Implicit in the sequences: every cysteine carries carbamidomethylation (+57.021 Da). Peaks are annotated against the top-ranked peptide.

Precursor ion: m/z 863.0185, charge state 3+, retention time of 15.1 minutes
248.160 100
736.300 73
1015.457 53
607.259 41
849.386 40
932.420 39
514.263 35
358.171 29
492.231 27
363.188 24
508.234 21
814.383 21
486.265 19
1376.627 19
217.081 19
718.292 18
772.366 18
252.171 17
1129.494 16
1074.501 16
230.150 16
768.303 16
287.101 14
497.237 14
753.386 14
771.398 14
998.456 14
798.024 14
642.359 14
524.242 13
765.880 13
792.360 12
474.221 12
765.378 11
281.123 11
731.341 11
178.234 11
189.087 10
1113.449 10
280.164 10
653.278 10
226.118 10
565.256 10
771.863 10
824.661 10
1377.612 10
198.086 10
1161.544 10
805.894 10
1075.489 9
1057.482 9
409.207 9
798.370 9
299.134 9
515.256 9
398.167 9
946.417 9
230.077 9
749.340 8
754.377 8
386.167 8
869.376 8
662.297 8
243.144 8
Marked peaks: 248.160: y2 +TK, 363.188: y3 +D, 492.231: y4 +E, 607.259: y5 +D, 736.300: y6 +E, 849.386: y7 +I, 243.144: b2 +KN, 358.171: b3 +D, 514.263: b5 +GV, 642.359: b6 +K, 771.398: b7 +E, 1074.501: b10 +SSE, 1161.544: b11 +S, 1376.627: b13 +TN, 230.150: y2-H2O, 474.221: y4-H2O, 718.292: y6-H2O, 932.420: y8-H3PO4, 1113.449: y9-H3PO4, 226.118: b2-NH3, 398.167: b4-NH3, 497.237: b5-NH3, 753.386: b7-H2O, 754.377: b7-NH3, 1057.482: b10-NH3, 486.265: a5, 189.087: internal ST, 217.081: internal ES, 230.077: internal ND, 287.101: internal NDG, 386.167: internal NDGV
Leading candidate: KNDGVKESSESTNT(ph)T(ph)IEDEDTK
Reliability: 0.50
Alternatives: KNDGVKESSEST(ph)NTT(ph)IEDEDTK, probability 0.30; KNDGVKESSEST(ph)NT(ph)TIEDEDTK, probability 0.10; KNDGVKESSES(ph)TNTT(ph)IEDEDTK, probability 0.05
Too few site-determining ions to place the modification firmly.
From protein: Calcium/calmodulin-dependent protein kinase type II subunit alpha (Camk2a, P11798); Protein's organism: Mus musculus; Observed mass: 2586.034 Da

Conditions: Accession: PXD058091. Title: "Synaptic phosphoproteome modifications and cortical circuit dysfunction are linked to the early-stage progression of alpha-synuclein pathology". The sample was sourced from Mus musculus. Sample details: strain: C57; material: sensorimotor cortex homogenate; treatment: alpha-synuclein preformed fibrils; time: 3 months post-injection; extract: phosphopeptide enrichment (PolyMAC). The digestion used trypsin. The spectra come from Orbitrap Fusion Lumos, and fragmentation was by HCD.